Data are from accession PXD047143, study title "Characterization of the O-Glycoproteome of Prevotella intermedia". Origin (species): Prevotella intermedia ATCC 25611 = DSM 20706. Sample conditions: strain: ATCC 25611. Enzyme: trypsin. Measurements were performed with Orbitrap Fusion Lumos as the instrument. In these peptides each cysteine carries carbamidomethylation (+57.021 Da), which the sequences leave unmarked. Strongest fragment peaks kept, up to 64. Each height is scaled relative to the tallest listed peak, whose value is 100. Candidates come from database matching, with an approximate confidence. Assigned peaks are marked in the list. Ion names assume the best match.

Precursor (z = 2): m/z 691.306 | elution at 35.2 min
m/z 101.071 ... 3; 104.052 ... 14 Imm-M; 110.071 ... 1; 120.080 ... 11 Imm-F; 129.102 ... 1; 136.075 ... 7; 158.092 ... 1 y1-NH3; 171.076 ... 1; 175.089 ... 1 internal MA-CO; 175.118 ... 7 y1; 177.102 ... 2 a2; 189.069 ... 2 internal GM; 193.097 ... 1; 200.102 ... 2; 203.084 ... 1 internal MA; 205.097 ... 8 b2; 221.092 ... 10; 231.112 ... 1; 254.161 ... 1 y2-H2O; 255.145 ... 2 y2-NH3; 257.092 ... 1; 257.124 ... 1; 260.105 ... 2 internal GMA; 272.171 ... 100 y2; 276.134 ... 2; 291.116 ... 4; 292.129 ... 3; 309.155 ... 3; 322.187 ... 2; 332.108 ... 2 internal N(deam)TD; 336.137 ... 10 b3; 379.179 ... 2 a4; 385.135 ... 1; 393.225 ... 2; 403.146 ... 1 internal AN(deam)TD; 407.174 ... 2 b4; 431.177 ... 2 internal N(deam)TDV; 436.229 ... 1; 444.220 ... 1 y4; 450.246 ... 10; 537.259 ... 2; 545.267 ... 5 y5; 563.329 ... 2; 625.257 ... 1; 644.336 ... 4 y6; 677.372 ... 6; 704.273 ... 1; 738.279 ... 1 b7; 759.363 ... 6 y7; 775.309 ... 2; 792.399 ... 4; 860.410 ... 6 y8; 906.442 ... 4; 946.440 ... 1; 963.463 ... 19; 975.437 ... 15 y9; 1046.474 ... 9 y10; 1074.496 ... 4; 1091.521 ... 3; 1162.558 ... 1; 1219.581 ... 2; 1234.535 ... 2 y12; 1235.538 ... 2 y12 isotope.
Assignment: FGMAN(deam)TDVTGDPR
Estimated confidence: confident
Modifications: deamidation on N5
Explained intensity: 67%
Cleavages seen: 11 of 12
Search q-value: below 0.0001